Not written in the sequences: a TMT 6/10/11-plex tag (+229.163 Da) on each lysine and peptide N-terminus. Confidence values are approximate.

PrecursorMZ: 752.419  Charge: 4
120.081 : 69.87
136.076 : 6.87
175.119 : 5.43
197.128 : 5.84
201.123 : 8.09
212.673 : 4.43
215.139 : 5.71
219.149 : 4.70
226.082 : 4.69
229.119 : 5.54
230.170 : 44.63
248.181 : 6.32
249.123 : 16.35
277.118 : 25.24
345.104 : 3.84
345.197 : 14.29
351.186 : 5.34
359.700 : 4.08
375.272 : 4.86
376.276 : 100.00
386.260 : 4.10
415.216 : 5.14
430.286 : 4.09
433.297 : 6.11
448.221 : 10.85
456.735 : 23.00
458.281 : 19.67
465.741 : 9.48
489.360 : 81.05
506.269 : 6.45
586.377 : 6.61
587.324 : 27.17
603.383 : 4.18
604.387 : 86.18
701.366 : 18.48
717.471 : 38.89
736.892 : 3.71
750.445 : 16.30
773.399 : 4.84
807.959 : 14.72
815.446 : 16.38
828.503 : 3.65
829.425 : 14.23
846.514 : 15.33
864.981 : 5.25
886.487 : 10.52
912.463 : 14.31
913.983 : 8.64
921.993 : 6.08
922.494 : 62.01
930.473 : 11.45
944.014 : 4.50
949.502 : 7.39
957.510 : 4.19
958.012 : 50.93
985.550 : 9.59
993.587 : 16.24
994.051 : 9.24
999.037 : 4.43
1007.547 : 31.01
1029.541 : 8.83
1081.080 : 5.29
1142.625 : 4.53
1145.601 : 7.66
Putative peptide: DIENQTVLKDNDAVFEIDIK, 99%
PTMs: only the fixed ones
Matched intensity: 82%
Bonds covered: 19 of 19
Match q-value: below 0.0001
Source protein: Titin (TTN, A0A5F5PKC5)
Residues whose order the peaks leave open: none
Peaks accounted for: 376.276 is y1, 604.387 is y3, 489.360 is y2, 120.081 is Imm-F, 922.494 is b12++, 958.012 is b13++, 230.170 is whole tag, 717.471 is y4, 1007.547 is b14++, 587.324 is b3, 277.118 is internal-FE, 458.281 is b2, 701.366 is b4, 249.123 is internal-FE-CO, 750.445 is b9++, 993.587 is y6, 846.514 is y5, 807.959 is b10++, 912.463 is b6-H2O, 345.197 is b1, 829.425 is b5, 930.473 is b6, 1029.541 is b7, 913.983 is b12-NH3++, 201.123 is internal-TV, 1145.601 is b16++, 949.502 is b13-NH3++, 586.377 is y3-H2O, 229.119 is internal-ID, 1081.080 is b15++, 864.981 is b11++, 1142.625 is b8, 999.037 is b14-NH3++, 430.286 is a2, 345.104 is internal-DND, 828.503 is y5-H2O

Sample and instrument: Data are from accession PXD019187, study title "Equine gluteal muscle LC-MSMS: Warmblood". Organism of origin: Equus caballus. Recorded for this sample: strain: Warmblood; material: gluteus medius muscle; mixed groups: myofibrillar myopathy and control horses in one TMT10 set; extract: RIPA buffer protein extract, tryptic peptides. The proteins were cleaved with trypsin. Mass spectrometer used: Q Exactive HF.